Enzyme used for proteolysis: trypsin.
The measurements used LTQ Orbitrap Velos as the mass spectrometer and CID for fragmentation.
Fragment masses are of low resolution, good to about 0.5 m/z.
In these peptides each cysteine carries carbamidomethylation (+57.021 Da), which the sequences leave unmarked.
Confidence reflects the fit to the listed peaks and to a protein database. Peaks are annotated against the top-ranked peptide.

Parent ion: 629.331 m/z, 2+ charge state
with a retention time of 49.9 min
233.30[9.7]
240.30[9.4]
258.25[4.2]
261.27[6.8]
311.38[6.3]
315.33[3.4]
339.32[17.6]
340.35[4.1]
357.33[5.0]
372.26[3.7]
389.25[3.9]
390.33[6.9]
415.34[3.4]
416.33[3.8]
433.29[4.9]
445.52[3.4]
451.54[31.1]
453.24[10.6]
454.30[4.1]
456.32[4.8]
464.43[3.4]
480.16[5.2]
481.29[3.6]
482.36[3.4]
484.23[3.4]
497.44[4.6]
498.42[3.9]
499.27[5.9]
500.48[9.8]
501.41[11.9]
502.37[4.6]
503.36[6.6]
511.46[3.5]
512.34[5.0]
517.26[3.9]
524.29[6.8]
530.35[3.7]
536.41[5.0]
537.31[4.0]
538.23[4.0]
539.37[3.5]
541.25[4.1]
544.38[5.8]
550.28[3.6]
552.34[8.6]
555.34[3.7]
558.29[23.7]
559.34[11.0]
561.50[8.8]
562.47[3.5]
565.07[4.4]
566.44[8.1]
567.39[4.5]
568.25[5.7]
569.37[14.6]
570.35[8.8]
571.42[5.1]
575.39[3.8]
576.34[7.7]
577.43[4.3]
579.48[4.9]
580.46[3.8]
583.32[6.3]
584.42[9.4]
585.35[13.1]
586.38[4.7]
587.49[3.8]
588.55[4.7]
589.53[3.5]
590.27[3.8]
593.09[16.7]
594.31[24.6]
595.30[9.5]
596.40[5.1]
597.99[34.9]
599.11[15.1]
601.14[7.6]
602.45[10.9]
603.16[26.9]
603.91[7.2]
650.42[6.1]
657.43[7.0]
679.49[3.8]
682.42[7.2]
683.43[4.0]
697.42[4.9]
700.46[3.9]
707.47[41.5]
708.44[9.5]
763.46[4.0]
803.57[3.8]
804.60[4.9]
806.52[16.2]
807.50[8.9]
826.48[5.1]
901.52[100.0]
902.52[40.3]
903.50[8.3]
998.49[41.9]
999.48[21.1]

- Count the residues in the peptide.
  The peptide is 12 residues long.

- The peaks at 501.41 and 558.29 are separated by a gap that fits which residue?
  Difference 56.88, in line with glycine (G) (residue mass 57.02).

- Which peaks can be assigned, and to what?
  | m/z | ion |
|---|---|
| 240.30 | b3-H2O+ |
| 258.25 | b3+ |
| 339.32 | b4-H2O+ |
| 357.33 | b4+ |
| 451.54 | y8++ |
| 501.41 | y4+ |
| 502.37 | y4+ isotope |
| 558.29 | y5+ |
| 559.34 | y5+ isotope |
| 583.32 | b6-H2O+ |
| 657.43 | y6+ |
| 682.42 | b7-H2O+ |
| 683.43 | b7-H2O+ isotope |
| 700.46 | b7+ |
| 901.52 | y8+ |
| 902.52 | y8+ isotope |

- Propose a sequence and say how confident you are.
  GISVPFVGPDNR
P(correct): 99%